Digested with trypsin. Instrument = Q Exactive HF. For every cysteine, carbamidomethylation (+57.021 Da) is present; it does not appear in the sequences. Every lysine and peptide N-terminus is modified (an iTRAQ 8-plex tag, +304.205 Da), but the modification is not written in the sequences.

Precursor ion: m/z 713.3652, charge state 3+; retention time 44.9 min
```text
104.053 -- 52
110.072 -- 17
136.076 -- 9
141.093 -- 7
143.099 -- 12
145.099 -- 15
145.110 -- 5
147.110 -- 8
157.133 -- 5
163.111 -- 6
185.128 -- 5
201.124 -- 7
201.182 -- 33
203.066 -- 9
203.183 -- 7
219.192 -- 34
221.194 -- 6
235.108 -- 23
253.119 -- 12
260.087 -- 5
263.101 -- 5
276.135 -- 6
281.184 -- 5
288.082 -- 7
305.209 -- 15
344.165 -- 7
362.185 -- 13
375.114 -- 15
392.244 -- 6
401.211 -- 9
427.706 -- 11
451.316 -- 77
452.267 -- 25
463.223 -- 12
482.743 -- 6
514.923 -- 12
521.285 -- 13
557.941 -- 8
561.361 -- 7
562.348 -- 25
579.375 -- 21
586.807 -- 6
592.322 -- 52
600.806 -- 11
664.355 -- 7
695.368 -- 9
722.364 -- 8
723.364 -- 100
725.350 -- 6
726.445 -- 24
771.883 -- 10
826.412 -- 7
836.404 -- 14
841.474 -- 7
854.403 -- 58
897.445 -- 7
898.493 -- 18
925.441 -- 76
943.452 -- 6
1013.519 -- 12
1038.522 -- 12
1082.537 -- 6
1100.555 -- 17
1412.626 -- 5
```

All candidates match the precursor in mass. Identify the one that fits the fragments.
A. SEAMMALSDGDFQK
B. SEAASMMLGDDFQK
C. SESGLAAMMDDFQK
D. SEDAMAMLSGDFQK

A - SEAMMALSDGDFQK. Series b and y, matched ions: 15 for A, 9 for B, 7 for C and 8 for D.

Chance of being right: 0.99
Labelled peaks:
ion	m/z
imm. M	104.053
internal-AL-28	157.133
internal-AL	185.128
internal-LS	201.124
internal-SD	203.066
internal-DF-28	235.108
internal-SDG	260.087
internal-DF	263.101
internal-FQ	276.135
internal-DGD	288.082
internal-SDGD	375.114
b1	392.244
y1	451.316
b2	521.285
y2-18	561.361
y2-17	562.348
y2	579.375
b3	592.322
a4	695.368
b4	723.364
y3	726.445
a5	826.412
y4	841.474
b5	854.403
a6	897.445
y5	898.493
b6	925.441
y6	1013.519
b7	1038.522
y7-18	1082.537
y7	1100.555
b11	1412.626